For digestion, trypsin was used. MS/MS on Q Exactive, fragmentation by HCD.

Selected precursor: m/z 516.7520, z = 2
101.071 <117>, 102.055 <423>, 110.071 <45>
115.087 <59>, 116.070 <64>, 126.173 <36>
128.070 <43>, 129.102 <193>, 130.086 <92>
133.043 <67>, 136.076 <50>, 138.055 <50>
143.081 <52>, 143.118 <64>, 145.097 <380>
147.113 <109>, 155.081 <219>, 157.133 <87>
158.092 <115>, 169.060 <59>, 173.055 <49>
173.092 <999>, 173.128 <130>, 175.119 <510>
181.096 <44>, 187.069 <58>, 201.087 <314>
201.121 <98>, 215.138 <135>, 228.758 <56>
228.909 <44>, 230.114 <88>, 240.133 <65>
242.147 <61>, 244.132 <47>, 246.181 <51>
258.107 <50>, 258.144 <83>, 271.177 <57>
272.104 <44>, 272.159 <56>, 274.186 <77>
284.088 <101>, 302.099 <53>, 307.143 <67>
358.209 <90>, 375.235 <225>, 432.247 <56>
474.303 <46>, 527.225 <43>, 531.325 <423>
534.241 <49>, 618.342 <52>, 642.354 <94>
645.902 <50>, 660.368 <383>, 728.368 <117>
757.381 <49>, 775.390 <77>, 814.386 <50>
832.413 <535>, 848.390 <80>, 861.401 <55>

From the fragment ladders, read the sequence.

The precursor ion (m/z 516.7520, charge 2+) has a neutral mass of 1031.489 Da.

y series | from C-terminus | start H2O + H+ (19.018):
y1 175.119: +156.101 = R
y2 274.186: +99.067 = V
y3 375.235: +101.049 = T
y4 474.303: +99.068 = V
y5 531.325: +57.022 = G
y6 660.368: +129.043 = E
y7 775.390: +115.022 = D
y8 832.413: +57.023 = G
Whole peptide (MH+) minus the last y ion: 200.08 = maybe A + E; order not shown

b ladder from the N-terminus, baseline proton = 1.007:
b2 201.087: +200.080 = maybe A + E; order not shown
b3 258.107: +57.020 = G

These steps get as far as [200.080 Da]GDEGVTVR, leaving the gaps open.

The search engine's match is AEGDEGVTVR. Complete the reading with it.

Gap 200.080 -> AE (200.080)
The peptide's calculated mass is 1031.488 Da.

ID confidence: confident
Annotation: E immonium (102.055), y1-NH3 (158.092), int EG-H2O (169.060), int GD (173.055), a2 (173.092), int VT-CO (173.128), y1 (175.119), int EG (187.069), b2 (201.087), int VT (201.121), a3 (230.114), int GVT-H2O (240.133), b3 (258.107), int GVT (258.144), y2 (274.186), int EGD-H2O (284.088), int EGD (302.099), y3-NH3 (358.209), y3 (375.235), y4 (474.303), y5 (531.325), y6-H2O (642.354), y6 (660.368), y7-H2O (757.381), y7 (775.390), y8 (832.413)